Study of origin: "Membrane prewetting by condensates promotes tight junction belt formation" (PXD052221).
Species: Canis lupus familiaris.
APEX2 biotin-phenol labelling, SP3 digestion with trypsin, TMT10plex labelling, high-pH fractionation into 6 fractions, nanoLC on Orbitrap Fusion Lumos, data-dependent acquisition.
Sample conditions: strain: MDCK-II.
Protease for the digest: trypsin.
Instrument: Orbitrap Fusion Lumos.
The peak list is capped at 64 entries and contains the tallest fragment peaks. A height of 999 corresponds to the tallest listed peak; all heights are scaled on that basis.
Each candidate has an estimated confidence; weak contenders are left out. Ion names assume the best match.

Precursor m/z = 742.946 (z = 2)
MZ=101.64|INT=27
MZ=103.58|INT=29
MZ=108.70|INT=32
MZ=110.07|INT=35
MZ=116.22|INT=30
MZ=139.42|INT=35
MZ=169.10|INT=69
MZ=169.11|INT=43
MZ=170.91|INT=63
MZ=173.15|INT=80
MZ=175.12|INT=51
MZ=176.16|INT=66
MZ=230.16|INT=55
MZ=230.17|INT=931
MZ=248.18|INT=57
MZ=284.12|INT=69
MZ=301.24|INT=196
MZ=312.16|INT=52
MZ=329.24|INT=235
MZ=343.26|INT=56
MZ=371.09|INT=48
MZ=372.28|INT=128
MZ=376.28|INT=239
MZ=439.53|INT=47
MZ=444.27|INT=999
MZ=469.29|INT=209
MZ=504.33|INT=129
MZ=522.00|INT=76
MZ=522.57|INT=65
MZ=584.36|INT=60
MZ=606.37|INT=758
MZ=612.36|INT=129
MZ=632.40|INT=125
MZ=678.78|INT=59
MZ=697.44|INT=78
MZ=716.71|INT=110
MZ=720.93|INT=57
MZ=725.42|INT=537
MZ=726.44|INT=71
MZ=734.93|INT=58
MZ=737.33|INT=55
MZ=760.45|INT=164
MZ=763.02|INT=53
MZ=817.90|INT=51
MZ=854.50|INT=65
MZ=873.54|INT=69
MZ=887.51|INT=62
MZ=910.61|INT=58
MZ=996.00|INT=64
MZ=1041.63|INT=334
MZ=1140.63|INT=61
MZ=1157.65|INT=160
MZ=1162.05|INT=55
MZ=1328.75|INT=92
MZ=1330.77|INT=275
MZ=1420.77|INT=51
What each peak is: y1 = 376.28, y2 = 504.33, y3 = 632.40, y4 = 760.45, y5 = 873.54, y7 = 1041.63, b1 = 329.24, b2 = 444.27, b4 = 612.36, a1 = 301.24, a4 = 584.36, int. DPA = 284.12, whole tag = 230.17
Potential peptides:
- [TMT6plex]-VDPAIQQQK[TMT6plex] (99%)
Modifications: a TMT 6/10/11-plex tag on the N-terminus and a TMT 6/10/11-plex tag on K9
Bonds covered: 7 of 8
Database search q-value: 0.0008
Neutral mass: 1483.877 Da